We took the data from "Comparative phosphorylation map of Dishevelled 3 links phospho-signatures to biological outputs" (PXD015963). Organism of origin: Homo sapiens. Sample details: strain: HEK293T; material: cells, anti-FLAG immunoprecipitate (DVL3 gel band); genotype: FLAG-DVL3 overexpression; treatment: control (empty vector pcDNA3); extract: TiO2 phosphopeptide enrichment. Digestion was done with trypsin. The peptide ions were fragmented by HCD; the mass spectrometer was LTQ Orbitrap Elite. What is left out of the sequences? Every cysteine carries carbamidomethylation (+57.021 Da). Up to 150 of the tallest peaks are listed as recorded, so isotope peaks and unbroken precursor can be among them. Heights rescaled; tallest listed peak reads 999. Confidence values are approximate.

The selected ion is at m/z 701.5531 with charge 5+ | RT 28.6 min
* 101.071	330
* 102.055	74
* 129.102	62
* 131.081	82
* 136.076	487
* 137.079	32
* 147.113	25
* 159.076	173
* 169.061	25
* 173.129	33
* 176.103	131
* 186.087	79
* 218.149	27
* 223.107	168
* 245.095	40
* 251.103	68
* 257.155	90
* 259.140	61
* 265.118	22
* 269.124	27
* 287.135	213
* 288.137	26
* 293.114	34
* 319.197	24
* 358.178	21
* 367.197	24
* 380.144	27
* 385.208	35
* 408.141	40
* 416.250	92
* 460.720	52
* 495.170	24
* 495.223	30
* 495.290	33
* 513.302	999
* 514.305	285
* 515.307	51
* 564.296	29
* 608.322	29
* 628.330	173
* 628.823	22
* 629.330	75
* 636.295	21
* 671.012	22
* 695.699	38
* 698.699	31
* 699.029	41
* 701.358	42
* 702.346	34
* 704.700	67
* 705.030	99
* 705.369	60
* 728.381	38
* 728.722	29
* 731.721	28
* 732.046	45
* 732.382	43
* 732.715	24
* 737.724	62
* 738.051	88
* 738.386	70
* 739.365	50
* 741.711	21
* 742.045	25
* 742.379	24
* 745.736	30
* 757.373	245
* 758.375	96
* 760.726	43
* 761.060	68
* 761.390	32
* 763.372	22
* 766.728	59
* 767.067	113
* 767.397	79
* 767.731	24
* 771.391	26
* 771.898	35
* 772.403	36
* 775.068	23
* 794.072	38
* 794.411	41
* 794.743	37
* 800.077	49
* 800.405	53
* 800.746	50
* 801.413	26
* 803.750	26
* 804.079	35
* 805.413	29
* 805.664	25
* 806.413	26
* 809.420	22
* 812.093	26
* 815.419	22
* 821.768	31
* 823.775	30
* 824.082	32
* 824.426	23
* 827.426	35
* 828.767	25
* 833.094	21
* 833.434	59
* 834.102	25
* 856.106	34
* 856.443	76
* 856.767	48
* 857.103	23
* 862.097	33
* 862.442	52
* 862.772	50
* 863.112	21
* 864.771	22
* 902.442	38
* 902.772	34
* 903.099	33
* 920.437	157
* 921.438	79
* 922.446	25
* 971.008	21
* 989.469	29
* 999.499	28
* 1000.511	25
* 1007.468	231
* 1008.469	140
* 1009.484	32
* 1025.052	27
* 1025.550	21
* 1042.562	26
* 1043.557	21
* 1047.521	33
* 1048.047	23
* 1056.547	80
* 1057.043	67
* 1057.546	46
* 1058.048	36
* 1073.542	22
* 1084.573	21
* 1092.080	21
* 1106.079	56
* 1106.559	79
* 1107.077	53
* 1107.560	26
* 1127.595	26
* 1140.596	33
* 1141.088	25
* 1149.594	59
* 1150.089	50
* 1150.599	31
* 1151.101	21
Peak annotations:
101.071,immonium Q
102.055,immonium E
129.102,y(1)-18
131.081,a(2)
136.076,immonium Y
137.079,immonium Y isotope
147.113,y(1)
159.076,b(2)
186.087,int(GQ)
218.149,y(2)
223.107,int(SY-28)
245.095,int(PM[Oxidation])
251.103,int(SY)
257.155,y(5)^2
259.140,a(3)
265.118,int(YE-28)
269.124,b(3)-18
287.135,b(3)
288.137,b(3) isotope
293.114,int(YE)
319.197,y(3)
358.178,int(PM[Oxidation]I)
367.197,int(PPTA)
380.144,int(SYE)
408.141,int(YED)
416.250,y(4)
460.720,y(8)^2
495.170,int(SYED)
495.290,y(5)-18
513.302,y(5)
514.305,y(5) isotope
515.307,y(5) 2nd isotope
608.322,int(PM[Oxidation]IHI)
628.330,y(6)
629.330,y(6) isotope
739.365,y(7)-18
757.373,y(7)
758.375,y(7) isotope
763.372,b(13)-17^2
800.077,b(22)^3
800.405,b(22)^3 isotope
800.746,b(22)^3 2nd isotope
833.094,b(23)^3
833.434,b(23)^3 isotope
920.437,y(8)
921.438,y(8) isotope
922.446,y(8) 2nd isotope
1007.468,y(9)
1008.469,y(9) isotope
First choice: TGQPM[Oxidation]IHIYLDKETGKPKGDATVSYEDPPTAK (prob. 0.85)
PTMs: oxidation on M5; Mass error: +0.0 ppm; Explained intensity: 58%; Bond coverage: 12 of 31; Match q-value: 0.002; Protein: RNA-binding protein EWS (EWSR1, Q01844); Organism: Homo sapiens